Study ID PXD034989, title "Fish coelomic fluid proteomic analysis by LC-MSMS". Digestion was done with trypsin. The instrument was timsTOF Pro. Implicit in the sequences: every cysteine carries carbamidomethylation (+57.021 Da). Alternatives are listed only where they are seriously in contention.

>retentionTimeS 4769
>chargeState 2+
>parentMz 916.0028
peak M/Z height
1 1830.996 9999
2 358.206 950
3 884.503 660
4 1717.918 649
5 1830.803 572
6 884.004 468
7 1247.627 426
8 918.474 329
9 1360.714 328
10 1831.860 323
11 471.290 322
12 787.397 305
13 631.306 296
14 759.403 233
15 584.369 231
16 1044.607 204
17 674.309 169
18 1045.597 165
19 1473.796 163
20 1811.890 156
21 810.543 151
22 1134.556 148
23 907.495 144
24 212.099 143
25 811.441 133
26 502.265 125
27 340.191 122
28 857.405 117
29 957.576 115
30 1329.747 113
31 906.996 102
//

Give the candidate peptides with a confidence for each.
1) LPYQEGVSM(ox)LILLPNK: very high, 99%

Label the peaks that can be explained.
y3 = 358.206; y4 = 471.290; b4 = 502.265; y5 = 584.369; b5 = 631.306; int PYQEGV = 674.309; a7 = 759.403; b7 = 787.397; y7 = 810.543; b8-NH3 = 857.405; parent-CH4SO^2+ = 884.004; parent-CH4SO^2+ isotope = 884.503; parent-H2O^2+ = 906.996; parent-NH3^2+ = 907.495; y8 = 957.576; y9 = 1044.607; b10 = 1134.556; b11 = 1247.627; y12 = 1329.747; b12 = 1360.714; b13 = 1473.796; y15 = 1717.918; parent = 1830.996

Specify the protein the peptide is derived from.
Serpin family A member 10 (serpina10b, A0A8C9YVY0, Sander lucioperca), residues 252 to 267.

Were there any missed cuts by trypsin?
Count: 0.

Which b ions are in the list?
b4, b5, b7, b10, b11, b12 and b13.